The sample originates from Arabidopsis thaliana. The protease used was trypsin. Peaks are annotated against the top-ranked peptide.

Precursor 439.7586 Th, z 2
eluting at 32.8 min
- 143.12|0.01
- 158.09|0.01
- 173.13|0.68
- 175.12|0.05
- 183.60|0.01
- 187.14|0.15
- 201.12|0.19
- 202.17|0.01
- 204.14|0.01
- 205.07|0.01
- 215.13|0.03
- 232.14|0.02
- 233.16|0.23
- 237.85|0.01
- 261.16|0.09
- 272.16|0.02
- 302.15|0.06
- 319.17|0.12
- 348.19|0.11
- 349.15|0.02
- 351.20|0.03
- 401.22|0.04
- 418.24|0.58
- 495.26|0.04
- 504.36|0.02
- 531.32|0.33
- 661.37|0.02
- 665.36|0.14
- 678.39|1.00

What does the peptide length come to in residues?
The peptide is 8 residues long.

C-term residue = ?
That is arginine (R).

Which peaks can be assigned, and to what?
y1 +R = 175.12; y2 +G = 232.14; y3 +S = 319.17; y4 +V = 418.24; y5 +I = 531.32; y6 +F = 678.39; b2 +TV = 201.12; b3 +F = 348.19; y1-NH3 = 158.09; y3-NH3 = 302.15; y4-NH3 = 401.22; y6-NH3 = 661.37; a2 = 173.13; FI-CO internal = 233.16; FI internal = 261.16

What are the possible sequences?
{"TVFIVSGR": "confident"}

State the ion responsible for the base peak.
Peak at m/z 678.39, assigned y6: the last 6 residues (FIVSGR), charge 1+.

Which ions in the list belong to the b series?
b2 and b3.

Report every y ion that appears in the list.
y1, y2, y3, y4, y5 and y6.